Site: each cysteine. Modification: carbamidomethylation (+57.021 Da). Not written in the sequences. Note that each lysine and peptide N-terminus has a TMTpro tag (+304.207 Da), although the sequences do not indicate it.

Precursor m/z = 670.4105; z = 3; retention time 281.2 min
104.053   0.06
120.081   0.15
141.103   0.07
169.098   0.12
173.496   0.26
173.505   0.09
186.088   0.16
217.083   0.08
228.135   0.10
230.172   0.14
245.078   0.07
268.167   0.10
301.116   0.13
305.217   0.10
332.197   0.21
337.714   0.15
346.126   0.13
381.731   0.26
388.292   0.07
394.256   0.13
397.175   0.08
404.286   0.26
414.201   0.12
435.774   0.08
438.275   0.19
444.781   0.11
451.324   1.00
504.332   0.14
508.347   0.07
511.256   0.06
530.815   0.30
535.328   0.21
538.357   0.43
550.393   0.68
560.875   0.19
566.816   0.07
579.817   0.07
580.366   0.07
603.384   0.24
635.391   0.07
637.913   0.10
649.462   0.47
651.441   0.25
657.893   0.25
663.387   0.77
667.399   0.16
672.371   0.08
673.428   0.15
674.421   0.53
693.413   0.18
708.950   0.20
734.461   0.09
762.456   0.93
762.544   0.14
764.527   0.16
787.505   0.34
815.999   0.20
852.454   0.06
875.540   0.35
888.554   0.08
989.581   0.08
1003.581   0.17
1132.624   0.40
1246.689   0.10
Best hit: QGLAITDEILLSK - 0.99
Molecular formula: C78[13C]14H159N17[15N]4O27 | Theoretical neutral mass: 2008.2065 Da | Share of listed intensity explained: 29% | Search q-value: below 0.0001 | From protein: Poly(A) polymerase alpha (Papola, Q61183) | Protein's organism: Mus musculus | Measured neutral mass: 2008.210 Da | Residues whose order the peaks leave open: Q1-L3
Annotated peaks: {"y1": 451.324, "y2": 538.357, "y3": 651.441, "y4": 764.527, "b3": 603.384, "b4": 674.421, "b5": 787.505, "b6": 888.554, "b7": 1003.581, "b8": 1132.624, "internal TDE": 346.126, "cleaved tag": 305.217}
Further peaks fit a co-eluting peptide: VMQVLNADAIVVK [z=3] - b2 535.328, y2 550.393, y3 649.462, b3 663.387, b4 762.456, y4 762.544, b5 875.540, b6 989.581, b9 1246.689

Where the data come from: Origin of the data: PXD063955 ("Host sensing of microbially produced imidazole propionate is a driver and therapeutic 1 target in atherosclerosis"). Source organism: Mus musculus. Digestion was done with trypsin. How were the spectra acquired? On Orbitrap Fusion, using HCD.